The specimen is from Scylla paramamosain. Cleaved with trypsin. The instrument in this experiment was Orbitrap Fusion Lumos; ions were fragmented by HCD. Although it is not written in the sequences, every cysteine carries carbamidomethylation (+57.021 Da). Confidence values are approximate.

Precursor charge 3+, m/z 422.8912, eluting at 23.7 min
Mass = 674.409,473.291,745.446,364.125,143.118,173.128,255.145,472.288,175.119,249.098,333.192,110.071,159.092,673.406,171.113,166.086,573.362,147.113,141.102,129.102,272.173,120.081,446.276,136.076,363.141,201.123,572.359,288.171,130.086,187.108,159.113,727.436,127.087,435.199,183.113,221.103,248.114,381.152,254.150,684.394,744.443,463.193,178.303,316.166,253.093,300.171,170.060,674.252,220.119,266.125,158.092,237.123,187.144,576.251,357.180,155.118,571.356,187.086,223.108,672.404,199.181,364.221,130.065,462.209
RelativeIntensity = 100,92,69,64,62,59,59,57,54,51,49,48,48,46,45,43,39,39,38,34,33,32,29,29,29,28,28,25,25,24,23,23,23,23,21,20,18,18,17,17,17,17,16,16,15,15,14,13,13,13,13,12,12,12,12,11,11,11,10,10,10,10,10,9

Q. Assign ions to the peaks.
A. imm. H = 110.071 | y1-H2O = 129.102 | y1-NH3 = 130.086 | y1 = 147.113 | imm. W = 159.092 | b2-H2O = 248.114 | b2-NH3 = 249.098 | b2 = 266.125 | y2-NH3 = 316.166 | y2 = 333.192 | b3-H2O = 363.141 | b3-NH3 = 364.125 | b3 = 381.152 | y3 = 446.276 | b4-H2O = 462.209 | b4-NH3 = 463.193 | b5-H2O = 576.251 | y5 = 673.406

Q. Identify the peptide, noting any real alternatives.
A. QHDVNNILWK
Estimated probability: 99%
Also possible: none

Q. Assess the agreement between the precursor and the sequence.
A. The error is +0.1 ppm relative to the theoretical m/z of 422.8912.

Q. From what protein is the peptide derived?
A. Tyrosinase copper-binding domain-containing protein (O3P69_015072, A0AAW0T4A0), residues 35 to 44.

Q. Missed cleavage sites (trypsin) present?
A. None present.